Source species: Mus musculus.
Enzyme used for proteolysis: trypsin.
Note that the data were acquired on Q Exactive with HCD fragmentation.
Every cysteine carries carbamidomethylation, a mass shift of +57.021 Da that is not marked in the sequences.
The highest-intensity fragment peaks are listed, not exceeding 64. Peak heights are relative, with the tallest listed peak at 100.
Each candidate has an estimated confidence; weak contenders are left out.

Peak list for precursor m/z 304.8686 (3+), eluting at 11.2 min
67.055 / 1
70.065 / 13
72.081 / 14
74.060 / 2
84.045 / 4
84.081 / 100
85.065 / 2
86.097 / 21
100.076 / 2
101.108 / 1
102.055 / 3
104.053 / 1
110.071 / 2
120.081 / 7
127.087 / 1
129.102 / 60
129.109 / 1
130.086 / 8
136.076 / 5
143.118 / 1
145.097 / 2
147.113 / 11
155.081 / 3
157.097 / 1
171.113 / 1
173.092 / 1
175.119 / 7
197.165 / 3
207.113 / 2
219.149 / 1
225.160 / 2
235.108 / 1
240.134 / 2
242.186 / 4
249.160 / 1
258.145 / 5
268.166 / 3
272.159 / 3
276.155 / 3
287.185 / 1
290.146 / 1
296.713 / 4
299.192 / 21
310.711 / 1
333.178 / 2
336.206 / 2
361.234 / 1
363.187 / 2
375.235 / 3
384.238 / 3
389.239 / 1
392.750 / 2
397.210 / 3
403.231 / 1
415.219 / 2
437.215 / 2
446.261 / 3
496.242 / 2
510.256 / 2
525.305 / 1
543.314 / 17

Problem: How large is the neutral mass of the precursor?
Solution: Subtract 1.00728 from the m/z and multiply the result by 3: 911.584 Da.

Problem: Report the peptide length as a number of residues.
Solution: The peptide has 8 residues.

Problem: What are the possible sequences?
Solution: {"KLKPGLEK": "99%"}

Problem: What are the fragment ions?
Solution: 70.065: imm. P; 74.060: y1++; 84.045: imm. E-H2O; 84.081: imm. K-NH3; 86.097: imm. L/I; 101.108: a1; 102.055: imm. E; 129.102: y1-H2O; 130.086: y1-NH3; 147.113: y1; 225.160: b2-NH3; 242.186: b2; 258.145: y2-H2O; 268.166: int PGL; 272.159: y5++; 276.155: y2; 299.192: prec-NH3+++; 310.711: b6-NH3++; 336.206: y6++; 375.235: b7-NH3++; 384.238: y7-NH3++; 389.239: y3; 392.750: y7++; 397.210: int PGLE; 446.261: y4; 525.305: y5-H2O; 543.314: y5

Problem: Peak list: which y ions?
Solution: y1, y2, y3, y4, y5, y6 and y7.

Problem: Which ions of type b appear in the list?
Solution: b2.